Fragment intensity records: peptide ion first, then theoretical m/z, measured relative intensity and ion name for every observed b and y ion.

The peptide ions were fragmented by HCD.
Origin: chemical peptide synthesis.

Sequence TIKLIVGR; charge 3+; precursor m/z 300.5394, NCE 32
175.12	660 y1
215.14	70 b2
232.14	920 y2
331.21	1000 y3
343.23	70 b3
444.29	380 y4
456.32	260 b4
557.38	430 y5
569.40	20 b5
685.47	50 y6

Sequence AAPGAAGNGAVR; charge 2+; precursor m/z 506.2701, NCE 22
368.19	20 b5
435.23	1000 y10++
439.23	10 b6
470.75	10 y11++
573.31	30 y6
644.35	30 y7
772.41	10 y9
869.46	20 y10

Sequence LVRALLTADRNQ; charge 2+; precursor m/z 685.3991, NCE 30
147.08	450 y1
213.16	120 b2
261.12	130 y2
369.26	340 b3
417.22	1000 y3
440.30	90 b4
532.25	100 y4
553.38	110 b5
555.34	480 b10++
579.32	160 y10++
603.28	150 y5
612.36	610 b11++
628.86	70 y11++
666.47	220 b6
704.33	350 y6
767.51	100 b7
817.42	290 y7
838.55	110 b8
930.50	180 y8
953.58	800 b9
1001.54	360 y9

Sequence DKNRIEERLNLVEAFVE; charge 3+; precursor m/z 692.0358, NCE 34
148.06	380 y1
247.13	210 y2
634.84	40 b10++
691.38	120 b11++
740.92	120 b12++
756.40	40 b6
805.44	670 b13++
806.43	90 y7
840.96	930 b14++
885.44	10 b7
914.49	1000 b15++
964.02	150 b16++

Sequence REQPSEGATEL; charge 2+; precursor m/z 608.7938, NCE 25
132.10	244 y1
261.14	295 y2
286.15	64 b2
362.19	346 y3
392.68	179 b7++
414.21	910 b3
428.20	295 b8++
433.23	26 y4
478.73	500 b9++
490.25	77 y5
511.26	51 b4
543.25	321 b10++
598.29	205 b5
619.29	38 y6
727.34	461 b6
784.36	256 b7
803.38	231 y8
855.40	1000 b8
956.44	859 b9
1085.49	436 b10

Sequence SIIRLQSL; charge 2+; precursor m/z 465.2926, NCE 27
132.10	300 y1
201.12	300 b2
219.13	280 y2
356.23	40 b6++
399.75	20 b7++
470.31	50 b4
583.39	60 b5
616.38	120 y5
711.45	480 b6
729.46	1000 y6
798.48	160 b7

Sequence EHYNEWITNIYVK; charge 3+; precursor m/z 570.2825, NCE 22
147.11	60 y1
246.18	30 y2
369.21	130 y6++
409.24	80 y3
425.76	90 y7++
430.17	310 b3
486.71	80 b7++
518.79	20 y8++
522.33	60 y4
537.24	60 b8++
544.22	50 b4
636.37	180 y5
650.80	30 b10++
673.26	370 b5
737.42	1000 y6
850.50	440 y7
859.34	570 b6
972.42	90 b7
1036.58	20 y8

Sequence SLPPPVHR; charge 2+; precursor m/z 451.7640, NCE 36
175.12	550 y1
201.12	120 b2
254.65	250 y4++
303.18	1000 y5++
312.18	80 y2
351.71	220 y6++
411.25	70 y3
508.30	960 y4
605.35	810 y5
702.40	500 y6

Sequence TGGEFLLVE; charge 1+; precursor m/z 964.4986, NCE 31
216.10	125 b3
247.13	312 y2
345.14	600 b4
492.21	675 b5
605.29	1000 b6
718.38	312 b7

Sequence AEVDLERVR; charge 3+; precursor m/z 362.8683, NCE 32
175.12	230 y1
201.09	180 b2
215.65	110 y3++
274.19	70 y2
280.17	50 y4++
336.71	1000 y5++
394.22	390 y6++
430.29	30 y3
443.76	760 y7++
508.28	310 y8++
559.33	30 y4
672.42	40 y5
787.44	60 y6

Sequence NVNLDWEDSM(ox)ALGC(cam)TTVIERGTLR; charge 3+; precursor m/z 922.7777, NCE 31
175.12	386 y1
214.12	1000 b2
288.20	29 y2
301.69	29 y5++
328.16	671 b3
366.21	29 y6++
441.25	114 b4
446.27	86 y4
556.27	71 b5
602.37	114 y5
653.35	71 y11++
681.86	257 y12++
738.40	100 y13++
742.35	43 b6
773.92	171 y14++
847.44	43 y15++
890.96	357 y16++
948.47	343 y17++
1012.99	286 y18++
1106.03	243 y19++
1163.54	214 y20++
1220.09	71 y21++
1277.11	100 y22++

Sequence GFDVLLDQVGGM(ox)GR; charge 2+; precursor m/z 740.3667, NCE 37
175.12	50 y1
205.10	380 b2
232.14	80 y2
320.12	1000 b3
379.18	20 y3
419.19	140 b4
436.20	50 y4
493.22	230 y5
532.28	60 b5
592.29	110 y6
720.35	130 y7
835.37	200 y8
948.46	190 y9
1061.54	90 y10